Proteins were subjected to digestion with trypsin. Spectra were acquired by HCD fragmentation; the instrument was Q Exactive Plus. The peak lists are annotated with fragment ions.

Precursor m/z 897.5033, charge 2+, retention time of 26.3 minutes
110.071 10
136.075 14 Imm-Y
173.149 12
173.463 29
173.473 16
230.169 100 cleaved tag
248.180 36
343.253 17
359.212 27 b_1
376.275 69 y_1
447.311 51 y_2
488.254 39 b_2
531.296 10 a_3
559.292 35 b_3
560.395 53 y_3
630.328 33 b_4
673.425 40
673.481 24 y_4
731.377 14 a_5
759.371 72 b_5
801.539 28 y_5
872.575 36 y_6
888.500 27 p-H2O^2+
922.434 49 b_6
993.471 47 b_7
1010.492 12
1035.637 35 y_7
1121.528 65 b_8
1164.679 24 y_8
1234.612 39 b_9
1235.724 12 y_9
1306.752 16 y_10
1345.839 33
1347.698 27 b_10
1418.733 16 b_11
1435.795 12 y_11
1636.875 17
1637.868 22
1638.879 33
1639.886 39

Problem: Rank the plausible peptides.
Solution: [TMT6plex]-EEAAEYAQILAK[TMT6plex]
P(correct): 99%

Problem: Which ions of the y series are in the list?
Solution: y1, y2, y3, y4, y5, y6, y7, y8, y9, y10 and y11.

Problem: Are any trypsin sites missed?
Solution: The peptide contains none.